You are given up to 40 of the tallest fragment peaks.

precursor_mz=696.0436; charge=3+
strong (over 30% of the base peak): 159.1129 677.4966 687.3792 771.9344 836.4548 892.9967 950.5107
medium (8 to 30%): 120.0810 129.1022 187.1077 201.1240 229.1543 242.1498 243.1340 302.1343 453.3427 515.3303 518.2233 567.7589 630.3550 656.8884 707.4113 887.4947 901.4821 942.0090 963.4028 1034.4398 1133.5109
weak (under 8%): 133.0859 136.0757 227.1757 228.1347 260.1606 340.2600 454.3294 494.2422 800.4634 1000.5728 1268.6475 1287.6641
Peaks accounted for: 515.3303 [y5], 630.3550 [y6], 687.3792 [y7], 800.4634 [y8], 887.4947 [y9], 1000.5728 [y10], 656.8884 [y13++], 707.4113 [y14++], 771.9344 [y15++], 836.4548 [y16++], 892.9967 [y17++], 950.5107 [y18++], 187.1077 [b2], 302.1343 [b3], 494.2422 [b9++], 1268.6475 [b12-H2O], 159.1129 [a2], 201.1240 [int LS], 242.1498 [int GIA], 243.1340 [int LE]
First choice: SVDLEETGRVLSIGDGIARV
Match probability: 99%
Modified residues: none | Chemical formula: C88H152N26O32 | Share of listed intensity explained: 66% | Bond coverage: 13 of 19 | From protein: ATP synthase F(1) complex subunit alpha, mitochondrial (ATP5F1A, P25705) | Species: Homo sapiens | Observed mass: 2085.109 Da | Order not shown by the fragments: S1-V2, G8-R9, G16-V20

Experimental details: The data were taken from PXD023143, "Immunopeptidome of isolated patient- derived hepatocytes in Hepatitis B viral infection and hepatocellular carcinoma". Sample species: Homo sapiens. Sample conditions: extract: HLA-I bound peptides (immunoprecipitation). The peptides were not produced by a protease digestion step. The mass spectrometer used was Orbitrap Fusion Lumos, with HCD as the fragmentation method.